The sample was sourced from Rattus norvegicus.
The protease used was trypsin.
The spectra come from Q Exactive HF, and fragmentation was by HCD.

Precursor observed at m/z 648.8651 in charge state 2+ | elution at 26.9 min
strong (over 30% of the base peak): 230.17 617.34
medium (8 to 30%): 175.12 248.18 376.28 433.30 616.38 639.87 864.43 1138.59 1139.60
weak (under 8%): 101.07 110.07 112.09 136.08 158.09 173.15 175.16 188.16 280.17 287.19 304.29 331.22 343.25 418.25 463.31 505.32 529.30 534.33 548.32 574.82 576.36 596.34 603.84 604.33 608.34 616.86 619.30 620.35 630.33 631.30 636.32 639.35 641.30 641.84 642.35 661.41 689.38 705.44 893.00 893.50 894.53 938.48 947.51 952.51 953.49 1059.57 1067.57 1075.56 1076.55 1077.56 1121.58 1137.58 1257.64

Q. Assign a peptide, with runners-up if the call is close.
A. (+229.16)-TSW(+31.99)LDGK(+229.16) (prob. 90%)

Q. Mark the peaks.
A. 230.17 is whole tag, 331.22 is b1, 376.28 is y1, 418.25 is b2, 433.30 is y2, 548.32 is y3, 636.32 is b3, 639.87 is prec-H2O++, 661.41 is y4, 864.43 is b5